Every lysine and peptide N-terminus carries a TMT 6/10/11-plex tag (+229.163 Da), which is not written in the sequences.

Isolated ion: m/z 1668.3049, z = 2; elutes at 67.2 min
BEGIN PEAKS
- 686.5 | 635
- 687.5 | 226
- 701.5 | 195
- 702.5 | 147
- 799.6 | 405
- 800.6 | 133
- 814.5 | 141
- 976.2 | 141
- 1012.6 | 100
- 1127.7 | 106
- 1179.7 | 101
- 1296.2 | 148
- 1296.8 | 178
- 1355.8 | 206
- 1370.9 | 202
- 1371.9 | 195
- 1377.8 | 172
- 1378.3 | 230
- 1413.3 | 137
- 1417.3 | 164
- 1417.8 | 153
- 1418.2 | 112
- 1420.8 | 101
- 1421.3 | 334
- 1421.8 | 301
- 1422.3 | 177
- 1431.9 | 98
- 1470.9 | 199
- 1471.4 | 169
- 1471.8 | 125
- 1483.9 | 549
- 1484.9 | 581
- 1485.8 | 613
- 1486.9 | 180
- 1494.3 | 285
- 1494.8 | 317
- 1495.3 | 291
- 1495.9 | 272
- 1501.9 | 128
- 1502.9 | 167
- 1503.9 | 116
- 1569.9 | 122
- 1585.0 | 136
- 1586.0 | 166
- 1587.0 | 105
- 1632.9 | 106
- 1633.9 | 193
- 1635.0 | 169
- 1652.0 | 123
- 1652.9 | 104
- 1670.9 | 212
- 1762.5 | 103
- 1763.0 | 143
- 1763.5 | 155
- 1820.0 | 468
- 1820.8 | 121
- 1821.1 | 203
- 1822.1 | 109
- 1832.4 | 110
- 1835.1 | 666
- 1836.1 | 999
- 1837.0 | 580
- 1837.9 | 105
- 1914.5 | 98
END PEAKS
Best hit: no peptide assigned
Neutral mass: 3334.595 Da

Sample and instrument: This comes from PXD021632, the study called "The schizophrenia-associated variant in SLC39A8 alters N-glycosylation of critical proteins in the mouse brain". Sample: Mus musculus. Conditions of this sample: material: cerebral cortex; time: adult; extract: N-glycopeptides (HILIC and multi-lectin enrichment, PNGase F deglycosylated); fraction: 9. Protein cleavage by trypsin. The instrument was Orbitrap Fusion Lumos, and the fragmentation method was CID. Low-resolution MS/MS; allow 0.5 m/z on fragment masses.